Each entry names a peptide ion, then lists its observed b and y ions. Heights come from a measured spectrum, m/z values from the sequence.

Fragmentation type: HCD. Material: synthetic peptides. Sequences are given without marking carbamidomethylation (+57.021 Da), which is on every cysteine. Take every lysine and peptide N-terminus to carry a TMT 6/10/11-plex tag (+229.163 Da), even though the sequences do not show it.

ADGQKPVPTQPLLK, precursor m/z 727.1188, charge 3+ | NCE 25
(301.207 3) "b1"
(350.252 5) "y4++"
(376.276 10) "y1"
(414.281 2) "y5++"
(416.234 17) "b2"
(479.790 25) "b5++"
(489.360 7) "y2"
(513.331 18) "y7++"
(528.316 3) "b6++"
(577.850 100) "b7++"
(601.314 3) "b4"
(602.444 3) "y3"
(611.392 2) "y9++"
(626.377 3) "b8++"
(676.901 15) "b9++"
(699.497 52) "y4"
(740.930 61) "b10++"
(789.456 2) "b11++"
(790.021 3) "y10++"
(827.555 5) "y5"
(845.998 8) "b12++"
(882.561 28) "y12++"
(902.540 8) "b13++"
(928.603 3) "y6"
(940.074 5) "y13++"
(958.572 4) "b5"
(1025.656 47) "y7"
(1124.724 2) "y8"
(1154.693 14) "b7"
(1221.777 9) "y9"
(1480.852 2) "b10"

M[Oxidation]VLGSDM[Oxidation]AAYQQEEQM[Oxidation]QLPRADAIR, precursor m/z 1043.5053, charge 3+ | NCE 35
(175.119 47) "y1"
(288.203 4) "y2"
(359.240 100) "y3"
(377.206 21) "b1"
(399.733 13) "y7++"
(456.275 5) "y8++"
(474.267 5) "y4"
(476.274 12) "b2"
(520.304 7) "y9++"
(545.304 9) "y5"
(589.358 13) "b3"
(646.380 4) "b4"
(657.851 8) "y11++"
(722.372 7) "y12++"
(733.412 4) "b5"
(786.894 1) "y13++"
(798.458 7) "y7"
(848.439 15) "b6"
(911.542 1) "y8"
(914.952 3) "y15++"
(995.474 16) "b7"
(996.484 11) "y16++"
(1032.002 4) "y17++"
(1066.511 11) "b8"
(1067.521 7) "y18++"
(1137.548 7) "b9"
(1141.039 4) "y19++"
(1198.552 3) "y20++"
(1242.068 1) "y21++"
(1270.579 4) "y22++"
(1327.121 3) "y23++"
(1376.655 3) "y24++"

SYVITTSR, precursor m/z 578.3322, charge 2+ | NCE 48
(175.119 53) "y1"
(262.151 11) "y2"
(317.202 51) "b1"
(363.199 5) "y3"
(464.246 13) "y4"
(480.266 100) "b2"
(577.330 7) "y5"
(579.334 98) "b3"
(676.399 6) "y6"
(692.418 25) "b4"
(793.466 4) "b5"
(839.462 5) "y7"

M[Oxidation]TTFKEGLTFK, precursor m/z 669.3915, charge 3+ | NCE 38
(376.276 54) "y1"
(377.206 14) "b1"
(478.253 4) "b2"
(523.344 38) "y2"
(542.317 4) "b5++"
(606.839 8) "b6++"
(624.392 48) "y3"
(635.349 7) "b7++"
(640.903 18) "y7++"
(691.891 4) "b8++"
(714.437 30) "y8++"
(737.476 10) "y4"
(764.961 100) "y9++"
(794.497 40) "y5"
(815.484 35) "y10++"
(923.540 17) "y6"
(1630.891 8) "b10"

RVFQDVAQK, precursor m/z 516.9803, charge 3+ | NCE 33
(193.639 2) "b1++"
(252.671 2) "y2++"
(288.189 2) "y3++"
(316.708 3) "b3++"
(376.276 19) "y1"
(380.737 4) "b4++"
(438.250 100) "b5++"
(487.785 18) "b6++"
(504.334 23) "y2"
(523.303 16) "b7++"
(575.371 30) "y3"
(587.333 6) "b8++"
(632.408 1) "b3"
(674.440 18) "y4"
(789.467 3) "y5"
(875.494 3) "b5"
(974.562 1) "b6"
(1045.599 1) "b7"

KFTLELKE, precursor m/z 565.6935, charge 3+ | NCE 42
(148.060 2) "y1"
(294.218 29) "b1++"
(367.752 24) "b2++"
(418.276 62) "b3++"
(474.818 27) "b4++"
(505.318 44) "y2"
(539.339 100) "b5++"
(587.428 17) "b1"
(595.881 19) "b6++"
(618.402 41) "y3"
(747.445 32) "y4"
(835.544 9) "b3"
(860.529 20) "y5"
(948.628 10) "b4"
(961.577 17) "y6"
(1077.671 18) "b5"
(1108.645 16) "y7"
(1190.755 4) "b6"

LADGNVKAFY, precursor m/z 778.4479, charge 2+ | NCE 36
(182.081 2) "y1"
(329.150 2) "y2"
(343.254 46) "b1"
(414.291 21) "b2"
(529.318 100) "b3"
(578.858 74) "b7++"
(586.340 9) "b4"
(614.377 53) "b8++"
(687.911 42) "b9++"
(700.383 45) "b5"
(757.445 40) "y4"
(799.451 35) "b6"
(856.513 14) "y5"
(970.556 7) "y6"
(1027.577 70) "y7"
(1142.604 20) "y8"
(1213.641 45) "y9"

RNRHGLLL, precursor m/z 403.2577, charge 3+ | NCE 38
(132.102 62) "y1"
(193.639 2) "b1++"
(245.186 22) "y2"
(250.661 5) "b2++"
(328.711 22) "b3++"
(386.271 8) "b1"
(397.241 10) "b4++"
(411.751 10) "y7++"
(425.751 100) "b5++"
(482.294 67) "b6++"
(500.314 8) "b2"
(538.836 8) "b7++"
(656.415 5) "b3"

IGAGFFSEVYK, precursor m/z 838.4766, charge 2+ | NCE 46
(343.254 83) "b1"
(376.276 69) "y1"
(400.276 91) "b2"
(471.313 62) "b3"
(528.334 100) "b4"
(539.339 50) "y2"
(638.407 19) "y3"
(675.403 54) "b5"
(767.450 6) "y4"
(822.471 24) "b6"
(854.482 7) "y5"
(909.503 19) "b7"
(1001.551 3) "y6"
(1038.546 14) "b8"
(1137.614 2) "b9"
(1148.619 1) "y7"

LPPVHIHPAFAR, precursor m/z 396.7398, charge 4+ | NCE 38
(175.119 13) "y1"
(246.156 4) "y2"
(281.161 6) "y5++"
(343.254 100) "b1"
(349.690 3) "y6++"
(387.247 12) "b5++"
(393.224 19) "y3"
(440.307 7) "b2"
(443.789 1) "b6++"
(464.262 27) "y4"
(474.762 1) "y8++"
(561.314 27) "y5"
(636.428 22) "b4"
(698.373 18) "y6"
(773.487 6) "b5"
(811.457 7) "y7"
(886.571 2) "b6"